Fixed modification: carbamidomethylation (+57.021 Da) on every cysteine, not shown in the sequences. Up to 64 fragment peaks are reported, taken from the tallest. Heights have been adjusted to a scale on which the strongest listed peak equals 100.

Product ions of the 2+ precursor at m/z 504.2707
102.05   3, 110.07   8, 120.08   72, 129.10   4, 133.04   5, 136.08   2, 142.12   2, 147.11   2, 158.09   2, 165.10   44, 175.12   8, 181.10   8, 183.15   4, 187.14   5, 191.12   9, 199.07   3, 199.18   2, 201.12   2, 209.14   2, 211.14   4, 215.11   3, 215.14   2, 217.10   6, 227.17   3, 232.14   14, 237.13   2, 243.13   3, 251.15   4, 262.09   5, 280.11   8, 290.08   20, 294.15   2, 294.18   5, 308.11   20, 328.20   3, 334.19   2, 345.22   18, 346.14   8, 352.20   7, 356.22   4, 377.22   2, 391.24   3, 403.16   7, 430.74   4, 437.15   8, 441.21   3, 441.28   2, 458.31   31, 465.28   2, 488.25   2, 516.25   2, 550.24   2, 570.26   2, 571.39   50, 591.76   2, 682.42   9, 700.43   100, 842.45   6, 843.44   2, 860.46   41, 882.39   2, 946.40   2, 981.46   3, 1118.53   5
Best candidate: FCELLIGR (prob. 99%)
PTMs: only the fixed ones; Molecular formula: C45H74N12O12S; Theoretical neutral mass: 1006.5270 Da; Residues whose order the peaks leave open: none
Ion assignments: 102.05: Imm-E, 120.08: Imm-F, 133.04: Imm-C(cam), 158.09: y1-NH3, 175.12: y1, 199.18: internal LL-CO, 215.11: y2-NH3, 215.14: internal EL-CO, 227.17: internal LL, 232.14: y2, 243.13: internal EL, 262.09: internal CE-CO, 280.11: a2, 290.08: internal CE, 308.11: b2, 328.20: y3-NH3, 345.22: y3, 356.22: internal ELL, 403.16: internal CEL, 430.74: y7^2, 437.15: b3, 441.28: y4-NH3, 458.31: y4, 516.25: internal CELL, 550.24: b4, 571.39: y5, 682.42: y6-H2O, 700.43: y6, 842.45: y7-H2O, 843.44: y7-NH3, 860.46: y7

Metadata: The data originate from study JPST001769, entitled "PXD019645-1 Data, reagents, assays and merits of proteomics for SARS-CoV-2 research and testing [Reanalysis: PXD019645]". Digestion: trypsin. Spectra were acquired on Orbitrap Fusion Lumos.